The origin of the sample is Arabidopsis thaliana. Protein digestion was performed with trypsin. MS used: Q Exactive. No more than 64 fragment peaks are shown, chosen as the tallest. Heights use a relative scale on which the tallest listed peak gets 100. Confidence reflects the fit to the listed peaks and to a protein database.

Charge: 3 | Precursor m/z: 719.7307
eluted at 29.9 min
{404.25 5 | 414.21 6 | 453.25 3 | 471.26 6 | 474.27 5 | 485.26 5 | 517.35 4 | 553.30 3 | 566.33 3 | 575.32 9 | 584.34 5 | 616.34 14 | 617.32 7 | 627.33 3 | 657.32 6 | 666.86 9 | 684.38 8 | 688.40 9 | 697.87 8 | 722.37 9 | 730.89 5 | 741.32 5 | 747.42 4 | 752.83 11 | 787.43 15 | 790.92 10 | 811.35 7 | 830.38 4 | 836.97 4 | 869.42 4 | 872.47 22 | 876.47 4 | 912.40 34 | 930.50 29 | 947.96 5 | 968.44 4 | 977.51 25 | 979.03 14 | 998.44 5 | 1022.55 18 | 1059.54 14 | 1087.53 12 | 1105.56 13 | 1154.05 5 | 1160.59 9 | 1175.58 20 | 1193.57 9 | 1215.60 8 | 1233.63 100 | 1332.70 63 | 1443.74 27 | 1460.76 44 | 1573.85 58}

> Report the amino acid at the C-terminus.
K (lysine).

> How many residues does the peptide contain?
Residue count: 21.

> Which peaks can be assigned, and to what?
- y11, 1233.63
- y12, 1332.70
- y14, 1573.85
- y13, 1460.76
- y13-NH3, 1443.74
- y8, 977.51
- y16 2+, 872.47
- y20 2+, 1022.55
- y14 2+, 787.43
- y19 2+, 979.03
- y9, 1105.56
- y12 2+, 666.86
- y13-NH3 2+, 722.37
- y11 2+, 617.32
- b6, 485.26
- b7, 584.34
- y3, 404.25
- y13 2+, 730.89
- y6, 747.42
- y7, 876.47
- y15 2+, 836.97
- b7-H2O, 566.33

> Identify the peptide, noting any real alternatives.
LSGGVAVIQVGAQTETELKEK
Confidence: 99%
Other candidates: none found

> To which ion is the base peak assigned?
The peak at m/z 1233.63 is y11: the last 11 residues (GAQTETELKEK), charge 1+.